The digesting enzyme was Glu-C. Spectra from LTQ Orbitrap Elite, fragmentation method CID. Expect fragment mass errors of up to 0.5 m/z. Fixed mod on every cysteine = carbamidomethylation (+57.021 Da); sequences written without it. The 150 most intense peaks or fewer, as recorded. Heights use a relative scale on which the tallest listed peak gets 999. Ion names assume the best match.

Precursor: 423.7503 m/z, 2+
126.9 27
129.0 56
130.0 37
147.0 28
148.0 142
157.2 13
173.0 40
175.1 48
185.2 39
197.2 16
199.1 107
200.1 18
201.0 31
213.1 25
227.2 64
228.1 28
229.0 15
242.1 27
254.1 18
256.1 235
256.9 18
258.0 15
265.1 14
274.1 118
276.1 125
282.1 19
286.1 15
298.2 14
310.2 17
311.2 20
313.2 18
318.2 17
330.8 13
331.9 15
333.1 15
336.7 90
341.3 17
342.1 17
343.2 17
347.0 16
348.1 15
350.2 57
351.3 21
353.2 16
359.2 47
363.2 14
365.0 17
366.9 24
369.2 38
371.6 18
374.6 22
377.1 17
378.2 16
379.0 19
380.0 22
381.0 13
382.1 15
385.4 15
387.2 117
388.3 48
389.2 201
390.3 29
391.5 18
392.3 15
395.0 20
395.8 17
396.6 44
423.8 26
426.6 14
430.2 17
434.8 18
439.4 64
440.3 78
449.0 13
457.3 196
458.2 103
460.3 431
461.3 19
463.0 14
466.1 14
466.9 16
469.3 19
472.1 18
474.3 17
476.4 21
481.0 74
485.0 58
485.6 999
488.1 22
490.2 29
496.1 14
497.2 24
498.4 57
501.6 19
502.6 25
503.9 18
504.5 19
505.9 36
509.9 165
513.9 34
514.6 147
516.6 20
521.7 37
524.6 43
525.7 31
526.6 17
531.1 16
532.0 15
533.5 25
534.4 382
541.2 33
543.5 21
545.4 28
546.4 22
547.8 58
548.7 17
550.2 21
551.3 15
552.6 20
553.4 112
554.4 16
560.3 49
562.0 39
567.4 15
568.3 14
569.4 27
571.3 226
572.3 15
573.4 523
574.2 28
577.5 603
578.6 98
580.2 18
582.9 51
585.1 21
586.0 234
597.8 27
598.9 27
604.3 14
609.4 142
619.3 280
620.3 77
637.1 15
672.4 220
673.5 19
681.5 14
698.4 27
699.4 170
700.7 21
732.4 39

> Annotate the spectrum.
148.0 y1 +E; 276.1 y2 +K; 389.2 y3 +L; 460.3 y4 +A; 573.4 y5 +L; 672.4 y6 +V; 336.7 y6^2; 175.1 b2 +SS; 274.1 b3 +V; 387.2 b4 +L; 571.3 b6 +AL; 699.4 b7 +K; 256.1 b3-18; 369.2 b4-18; 440.3 b5-18; 553.4 b6-18; 390.3 y3 isotope; 461.3 y4 isotope; 554.4 b6-18 isotope; 572.3 b6 isotope; 574.2 y5 isotope; 673.5 y6 isotope

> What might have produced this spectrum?
SSVLALKE [0.99]

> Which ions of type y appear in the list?
y1, y2, y3, y4, y5 and y6.

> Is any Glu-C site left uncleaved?
It has none.

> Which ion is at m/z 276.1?
Assignment for m/z 276.1: y2, i.e. the last 2 residues (KE), charge 1+.